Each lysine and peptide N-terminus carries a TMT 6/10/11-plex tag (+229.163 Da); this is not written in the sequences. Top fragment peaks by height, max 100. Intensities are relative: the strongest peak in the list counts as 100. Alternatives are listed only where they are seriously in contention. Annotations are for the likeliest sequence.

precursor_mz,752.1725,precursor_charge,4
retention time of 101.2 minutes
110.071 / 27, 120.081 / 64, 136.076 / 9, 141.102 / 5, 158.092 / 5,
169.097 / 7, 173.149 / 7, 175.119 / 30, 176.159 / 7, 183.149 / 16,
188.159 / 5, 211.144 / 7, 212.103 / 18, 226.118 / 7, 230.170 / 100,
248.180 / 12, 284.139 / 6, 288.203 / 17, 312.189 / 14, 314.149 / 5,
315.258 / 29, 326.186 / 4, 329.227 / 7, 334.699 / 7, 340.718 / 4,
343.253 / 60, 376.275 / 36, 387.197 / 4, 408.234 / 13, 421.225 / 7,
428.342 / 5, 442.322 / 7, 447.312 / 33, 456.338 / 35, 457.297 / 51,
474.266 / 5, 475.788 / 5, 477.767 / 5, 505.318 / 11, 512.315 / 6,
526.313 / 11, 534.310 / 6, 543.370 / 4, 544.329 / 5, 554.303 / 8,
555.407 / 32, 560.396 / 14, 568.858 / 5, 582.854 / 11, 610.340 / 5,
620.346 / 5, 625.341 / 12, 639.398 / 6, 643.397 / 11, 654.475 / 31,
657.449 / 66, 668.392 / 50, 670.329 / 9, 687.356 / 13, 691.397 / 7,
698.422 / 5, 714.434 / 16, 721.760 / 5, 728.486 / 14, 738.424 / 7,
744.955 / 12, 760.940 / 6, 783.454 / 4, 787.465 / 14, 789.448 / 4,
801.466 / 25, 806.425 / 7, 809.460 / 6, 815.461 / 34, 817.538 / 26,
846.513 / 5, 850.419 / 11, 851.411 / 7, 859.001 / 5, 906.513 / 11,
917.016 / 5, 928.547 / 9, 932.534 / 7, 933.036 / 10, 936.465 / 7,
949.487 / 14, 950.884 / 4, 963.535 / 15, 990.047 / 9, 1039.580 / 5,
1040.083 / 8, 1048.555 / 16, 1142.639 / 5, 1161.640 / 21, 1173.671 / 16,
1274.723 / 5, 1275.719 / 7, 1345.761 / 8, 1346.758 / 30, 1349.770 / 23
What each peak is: 230.170 is cleaved tag, 120.081 is immonium F, 343.253 is b1, 457.297 is b2, 668.392 is b4, 815.461 is b5, 175.119 is y1, 315.258 is a1, 110.071 is immonium H, 288.203 is y2, 1173.671 is y11, 963.535 is y9, 787.465 is a5, 625.341 is y5, 906.513 is y8, 933.036 is y15^2+ 13C, 928.547 is b6, 990.047 is y16^2+, 554.303 is y4, 1040.083 is y17^2+ 13C, 932.534 is y15^2+, 738.424 is y6, 691.397 is internal FGKE, 226.118 is internal GPA, 809.460 is y7, 544.329 is internal GKE, 1039.580 is y17^2+, 859.001 is y14^2+, 158.092 is y1-NH3, 917.016 is b12^2+, 1142.639 is b8
Putative peptide: LNPNFLVDFGKEPLGPALAHEIR
Assignment confidence: 0.99
Modified residues: only the fixed ones
Theoretical neutral mass: 3004.6904 Da
Precursor mass error: -9.8 ppm
Share of listed intensity explained: 44%
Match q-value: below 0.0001
Protein: Methanethiol oxidase (SELENBP1, F7CI32)
Precursor neutral mass: 3004.661 Da
Likely co-fragmented peptide: LLVVYPWTQR [z=2] - 456.338 is b2, 555.407 is b3, 654.475 is b4, 687.356 is y5, 817.538 is b5, 850.419 is y6, 949.487 is y7, 1048.555 is y8, 1161.640 is y9

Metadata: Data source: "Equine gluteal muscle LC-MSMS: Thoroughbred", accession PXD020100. Sample source (organism): Equus caballus. Sample conditions: strain: Thoroughbred; material: gluteus medius muscle; mixed groups: 5 RER-susceptible and 5 control horses in one TMT11 multiplex. Enzymatic digestion was performed using trypsin. These spectra were measured on Q Exactive HF.